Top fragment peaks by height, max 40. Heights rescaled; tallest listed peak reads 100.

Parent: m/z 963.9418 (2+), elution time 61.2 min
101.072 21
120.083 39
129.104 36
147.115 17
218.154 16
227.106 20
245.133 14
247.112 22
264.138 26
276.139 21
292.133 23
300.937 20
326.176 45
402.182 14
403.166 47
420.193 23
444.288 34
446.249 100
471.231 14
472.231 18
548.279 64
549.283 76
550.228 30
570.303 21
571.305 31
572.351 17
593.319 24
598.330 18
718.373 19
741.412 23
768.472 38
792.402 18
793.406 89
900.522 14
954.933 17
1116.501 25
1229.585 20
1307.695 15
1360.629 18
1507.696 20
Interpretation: QYQFMIDNMYFPMAK
How sure: 99%
Modifications: none
Calculated monoisotopic mass: 1925.8514 Da
Matched intensity: 45%
Order taken from the database: Q1-Y2, D7-Y10, P12-M13
Identified fragments: 101.072 a1; 120.083 F immonium; 129.104 y1-H2O; 147.115 y1; 218.154 y2; 245.133 internal MI; 264.138 a2; 276.139 internal QF; 292.133 b2; 402.182 b3-H2O; 403.166 b3-NH3; 420.193 b3; 446.249 y4; 593.319 y5; 954.933 precursor-H2O^2; 1116.501 y9; 1229.585 y10; 1360.629 y11; 1507.696 y12

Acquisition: The peptides result from digestion with trypsin. Which instrument and fragmentation? Q Exactive HF-X and HCD.